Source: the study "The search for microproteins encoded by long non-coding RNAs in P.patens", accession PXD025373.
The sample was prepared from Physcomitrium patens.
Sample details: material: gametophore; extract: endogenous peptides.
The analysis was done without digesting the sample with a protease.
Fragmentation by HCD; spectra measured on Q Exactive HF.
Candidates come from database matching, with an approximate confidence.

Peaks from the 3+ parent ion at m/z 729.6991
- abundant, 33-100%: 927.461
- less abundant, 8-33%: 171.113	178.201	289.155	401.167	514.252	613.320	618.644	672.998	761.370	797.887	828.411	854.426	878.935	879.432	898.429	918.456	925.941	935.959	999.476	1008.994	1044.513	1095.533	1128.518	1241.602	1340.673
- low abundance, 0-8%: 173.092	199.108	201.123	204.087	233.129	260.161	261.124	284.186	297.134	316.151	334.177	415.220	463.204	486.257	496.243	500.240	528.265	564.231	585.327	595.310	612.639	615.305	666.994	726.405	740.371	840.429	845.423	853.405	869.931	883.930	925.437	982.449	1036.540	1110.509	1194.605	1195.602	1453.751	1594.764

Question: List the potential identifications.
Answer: VAYPTSDLVIETHKEEDLQ (confidence 99%)

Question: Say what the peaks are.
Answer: b2 171.11, int PT 199.11, int YP-CO 233.13, y2 260.16, int YP 261.12, int SDL 316.15, b3 334.18, int PTSD 401.17, int SDLV 415.22, y8^2 500.24, int PTSDL 514.25, int PTSDLV 613.32, y16^3 618.64, y17^3 673.00, y6 761.37, y14^2 828.41, y15-H2O^2 869.93, y15^2 878.94, y15^2 M+1 879.43, y7 898.43, y16-H2O^2 918.46, y16^2 927.46, y8-NH3 982.45, y8 999.48, y17^2 1008.99, y18^2 1044.51, y9-H2O 1110.51, y9 1128.52, y10 1241.60, y11 1340.67, y12 1453.75